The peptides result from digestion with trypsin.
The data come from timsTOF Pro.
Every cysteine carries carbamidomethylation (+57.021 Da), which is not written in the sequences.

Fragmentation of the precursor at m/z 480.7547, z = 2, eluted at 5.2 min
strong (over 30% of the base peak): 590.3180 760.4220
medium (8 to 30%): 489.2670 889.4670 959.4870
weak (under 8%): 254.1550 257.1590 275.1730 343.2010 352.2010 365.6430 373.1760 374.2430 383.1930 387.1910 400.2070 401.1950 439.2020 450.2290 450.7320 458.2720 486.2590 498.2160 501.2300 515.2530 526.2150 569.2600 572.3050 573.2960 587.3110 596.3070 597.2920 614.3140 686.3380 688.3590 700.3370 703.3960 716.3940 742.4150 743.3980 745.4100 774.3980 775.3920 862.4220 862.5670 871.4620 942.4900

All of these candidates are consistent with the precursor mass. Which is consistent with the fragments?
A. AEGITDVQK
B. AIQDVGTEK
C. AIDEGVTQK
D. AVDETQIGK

A, i.e. AEGITDVQK.

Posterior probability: 0.99
Matched peaks: 760.4220 [y7], 590.3180 [y5], 489.2670 [y4], 889.4670 [y8], 703.3960 [y6], 871.4620 [y8-H2O], 387.1910 [internal GITD], 743.3980 [y7-NH3], 573.2960 [y5-NH3], 374.2430 [y3], 343.2010 [y6-H2O++], 569.2600 [b6-H2O], 742.4150 [y7-H2O], 686.3380 [b7], 275.1730 [y2], 572.3050 [y5-H2O], 352.2010 [y6++]